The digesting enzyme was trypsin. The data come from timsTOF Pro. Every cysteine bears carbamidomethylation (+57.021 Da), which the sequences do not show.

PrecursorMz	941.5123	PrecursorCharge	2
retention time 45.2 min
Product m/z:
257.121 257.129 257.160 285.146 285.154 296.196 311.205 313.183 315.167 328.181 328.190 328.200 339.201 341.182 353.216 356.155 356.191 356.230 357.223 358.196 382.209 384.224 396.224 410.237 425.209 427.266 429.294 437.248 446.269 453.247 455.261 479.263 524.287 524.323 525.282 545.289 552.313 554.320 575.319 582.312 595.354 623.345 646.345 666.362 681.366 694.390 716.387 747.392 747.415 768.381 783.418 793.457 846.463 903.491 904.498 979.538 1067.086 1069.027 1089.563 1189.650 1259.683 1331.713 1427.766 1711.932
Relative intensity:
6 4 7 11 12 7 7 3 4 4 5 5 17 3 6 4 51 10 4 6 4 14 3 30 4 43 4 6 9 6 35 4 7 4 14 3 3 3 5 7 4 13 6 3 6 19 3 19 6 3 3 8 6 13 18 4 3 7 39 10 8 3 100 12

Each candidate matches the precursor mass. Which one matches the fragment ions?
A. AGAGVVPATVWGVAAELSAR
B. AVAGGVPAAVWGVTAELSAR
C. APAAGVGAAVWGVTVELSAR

B, i.e. AVAGGVPAAVWGVTAELSAR. The matched b and y ions number 10 for A, 18 for B and 4 for C.

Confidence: 0.99
Identified fragments:
int VAGG 285.154
a5 328.200
int VPAA 339.201
b5 356.191
a6 427.266
b6-H2O 437.248
y4 446.269
b6 455.261
a7 524.323
int PAAVW 525.282
y10(2+) 545.289
b7 552.313
y5 575.319
a8 595.354
b8 623.345
y6 646.345
b9 694.390
y7 747.392
y16-H2O(2+) 783.418
b10 793.457
y8 846.463
y9 903.491
b11 979.538
y10 1089.563
y12 1259.683
y14 1427.766
y18 1711.932